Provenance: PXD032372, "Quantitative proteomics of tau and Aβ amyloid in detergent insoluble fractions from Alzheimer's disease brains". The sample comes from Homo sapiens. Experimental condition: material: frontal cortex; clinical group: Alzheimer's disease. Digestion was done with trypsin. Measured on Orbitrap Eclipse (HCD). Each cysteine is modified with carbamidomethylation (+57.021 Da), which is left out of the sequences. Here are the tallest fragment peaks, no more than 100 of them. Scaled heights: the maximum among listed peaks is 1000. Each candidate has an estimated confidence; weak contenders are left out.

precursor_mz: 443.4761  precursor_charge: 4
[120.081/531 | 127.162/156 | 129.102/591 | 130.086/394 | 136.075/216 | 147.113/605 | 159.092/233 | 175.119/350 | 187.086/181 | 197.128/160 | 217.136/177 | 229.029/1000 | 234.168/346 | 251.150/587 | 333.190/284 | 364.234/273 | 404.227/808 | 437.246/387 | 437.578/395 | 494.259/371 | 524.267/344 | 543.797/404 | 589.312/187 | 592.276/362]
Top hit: LHLCAETKDDALAWK
Estimated probability: 0.99
Also possible: none close
Mods: only the fixed ones
Calculated monoisotopic mass: 1769.8771 Da
Precursor mass error: -1.0 ppm
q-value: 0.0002
From protein: Pleckstrin homology domain-containing family B member 1 (PLEKHB1, Q9UF11)
Residues: 106-120
Taxon: Homo sapiens
Neutral mass: 1769.875 Da
Residues the ladder does not order: L1-H2, A5-D10, A11-L12
Peak labels:
y3 404.23
y1 147.11
y1-H2O 129.10
b2 251.15
y1-NH3 130.09
b10²⁺ 592.28
b4 524.27
y2 333.19
b3 364.23
imm W 159.09